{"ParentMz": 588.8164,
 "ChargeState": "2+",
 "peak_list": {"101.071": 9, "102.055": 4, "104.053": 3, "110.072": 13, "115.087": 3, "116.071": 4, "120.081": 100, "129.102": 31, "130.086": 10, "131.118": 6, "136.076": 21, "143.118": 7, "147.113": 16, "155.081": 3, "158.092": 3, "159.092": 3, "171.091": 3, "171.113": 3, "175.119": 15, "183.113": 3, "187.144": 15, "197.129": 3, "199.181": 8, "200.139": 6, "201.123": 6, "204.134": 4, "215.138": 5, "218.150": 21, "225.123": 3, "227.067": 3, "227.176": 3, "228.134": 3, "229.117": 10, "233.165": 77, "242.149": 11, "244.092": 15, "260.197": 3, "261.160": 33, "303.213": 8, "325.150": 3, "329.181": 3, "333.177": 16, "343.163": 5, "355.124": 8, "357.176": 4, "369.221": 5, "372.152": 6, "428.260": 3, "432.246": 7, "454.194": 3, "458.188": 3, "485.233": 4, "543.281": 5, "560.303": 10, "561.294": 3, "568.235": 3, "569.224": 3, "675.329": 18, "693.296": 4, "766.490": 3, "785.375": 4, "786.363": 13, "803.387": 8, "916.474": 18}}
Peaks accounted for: y1 (147.11), y2 (218.15), y3 (333.18), y4 (432.25), y5 (560.30), y6 (675.33), y7 (803.39), y8 (916.47), b2 (261.16), y1-H2O (129.10), y1-NH3 (130.09), y2-H2O (200.14), y2-NH3 (201.12), y5-NH3 (543.28), y7-H2O (785.38), y7-NH3 (786.36), a2 (233.17), LL-CO internal (199.18), LL internal (227.18), QV internal (228.13), LQ internal (242.15), QD internal (244.09), DQV internal (343.16), LQD internal (357.18), QDQ internal (372.15), DQVD internal (458.19), LQDQ internal (485.23), imm Q (101.07), imm F (120.08)
Putative IDs:
* FLLQDQVDAK - 0.99
Modifications: none; Calculated monoisotopic mass: 1175.6186 Da; Mass error: -0.3 ppm; Cleavages seen: 8 of 9; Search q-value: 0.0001; Neutral mass: 1175.618 Da

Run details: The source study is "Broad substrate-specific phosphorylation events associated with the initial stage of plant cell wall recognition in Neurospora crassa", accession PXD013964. Organism: Neurospora crassa. Conditions of this sample: strain: FGSC 2489; genotype: wild type; medium: Vogel's salts, pre-grown on 2% sucrose; treatment: glucomannodextrins; dose: 2 mM; time: 2 minute. Peptides were produced with trypsin as the protease. The data come from Q Exactive.